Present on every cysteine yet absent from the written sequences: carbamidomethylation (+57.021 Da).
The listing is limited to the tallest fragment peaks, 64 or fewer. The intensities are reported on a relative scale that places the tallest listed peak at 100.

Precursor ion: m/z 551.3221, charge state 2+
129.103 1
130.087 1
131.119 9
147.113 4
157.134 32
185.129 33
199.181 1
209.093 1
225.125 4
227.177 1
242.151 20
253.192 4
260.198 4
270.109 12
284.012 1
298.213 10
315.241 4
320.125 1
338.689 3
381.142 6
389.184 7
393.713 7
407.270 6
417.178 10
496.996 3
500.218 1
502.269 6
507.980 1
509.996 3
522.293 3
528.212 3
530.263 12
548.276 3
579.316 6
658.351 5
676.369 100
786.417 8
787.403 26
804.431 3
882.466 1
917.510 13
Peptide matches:
- ALLQPGDFLK | 0.99
Calculated monoisotopic mass: 1100.6230 Da
Precursor mass error: +6.0 ppm
Bond coverage: 8 of 9
Organism: Homo sapiens
Measured neutral mass: 1100.630 Da
Assignments: y1-H2O 129.103, y1-NH3 130.087, y1 147.113, a2 157.134, b2 185.129, LL-CO internal 199.181, LL internal 227.177, LQ internal 242.151, y2 260.198, PGD internal 270.109, b3 298.213, GDF internal 320.125, y6(2+) 338.689, y7-H2O(2+) 393.713, y3 407.270, PGDF internal 417.178, y4 522.293, PGDFL internal 530.263, y5 579.316, y6-H2O 658.351, y6 676.369, y7-H2O 786.417, y7-NH3 787.403, y7 804.431, y8 917.510

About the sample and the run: The sample analysed here came from Homo sapiens. The protease used was trypsin. Note that fragmentation was by HCD.